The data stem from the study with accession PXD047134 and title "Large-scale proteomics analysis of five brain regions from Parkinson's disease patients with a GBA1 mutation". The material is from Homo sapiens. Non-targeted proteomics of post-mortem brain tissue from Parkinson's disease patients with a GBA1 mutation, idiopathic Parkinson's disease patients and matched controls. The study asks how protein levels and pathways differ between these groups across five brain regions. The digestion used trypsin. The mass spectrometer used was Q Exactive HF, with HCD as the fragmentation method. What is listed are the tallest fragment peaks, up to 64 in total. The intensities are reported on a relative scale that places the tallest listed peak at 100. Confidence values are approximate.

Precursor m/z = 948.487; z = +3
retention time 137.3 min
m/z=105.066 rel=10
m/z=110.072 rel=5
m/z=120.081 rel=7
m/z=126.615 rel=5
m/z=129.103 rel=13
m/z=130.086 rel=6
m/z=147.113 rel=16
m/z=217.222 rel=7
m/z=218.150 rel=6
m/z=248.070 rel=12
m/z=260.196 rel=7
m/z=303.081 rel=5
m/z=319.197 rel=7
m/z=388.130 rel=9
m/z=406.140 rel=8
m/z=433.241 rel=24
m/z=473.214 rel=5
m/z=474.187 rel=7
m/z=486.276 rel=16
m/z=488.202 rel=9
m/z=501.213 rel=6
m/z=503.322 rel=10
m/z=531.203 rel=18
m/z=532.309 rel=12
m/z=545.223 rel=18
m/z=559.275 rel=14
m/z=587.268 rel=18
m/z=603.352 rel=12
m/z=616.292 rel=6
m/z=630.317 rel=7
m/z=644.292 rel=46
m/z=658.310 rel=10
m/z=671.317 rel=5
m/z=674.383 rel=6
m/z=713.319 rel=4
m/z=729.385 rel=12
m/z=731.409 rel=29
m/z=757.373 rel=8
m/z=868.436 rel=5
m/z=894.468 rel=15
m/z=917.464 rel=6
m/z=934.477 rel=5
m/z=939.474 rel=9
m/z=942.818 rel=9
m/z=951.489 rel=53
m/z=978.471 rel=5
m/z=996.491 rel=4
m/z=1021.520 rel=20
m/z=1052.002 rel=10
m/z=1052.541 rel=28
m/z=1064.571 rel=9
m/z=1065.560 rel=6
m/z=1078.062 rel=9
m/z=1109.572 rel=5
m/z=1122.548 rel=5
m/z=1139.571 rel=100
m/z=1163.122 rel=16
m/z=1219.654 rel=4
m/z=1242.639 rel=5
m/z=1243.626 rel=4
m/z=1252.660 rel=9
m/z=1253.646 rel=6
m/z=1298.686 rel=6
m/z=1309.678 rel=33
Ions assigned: 110.072 (imm H); 120.081 (imm F); 129.103 (y1-H2O+); 130.086 (y1-NH3+); 147.113 (y1+); 248.070 (b2+); 260.196 (y2+); 388.130 (b4-H2O+); 406.140 (b4+); 501.213 (b5-H2O+); 503.322 (y5+); 671.317 (b7-H2O+); 729.385 (y7-H2O+); 894.468 (y8+); 917.464 (y17++); 939.474 (b9+); 942.818 (precursor-NH3+++); 951.489 (y9+); 1021.520 (y19++); 1064.571 (y10+); 1078.062 (y20++); 1109.572 (b11+); 1163.122 (y22++); 1219.654 (y23++); 1298.686 (y25++)
Peptide: SC(+57.02)GTIGLIHAVANNQDKLGFEDGSVLK
Assignment confidence: high, 99%
Monoisotopic mass: 2842.4283 Da
Explained intensity: 34%
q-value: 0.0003
Protein's organism: Homo sapiens
Termini: one end was not made by the enzyme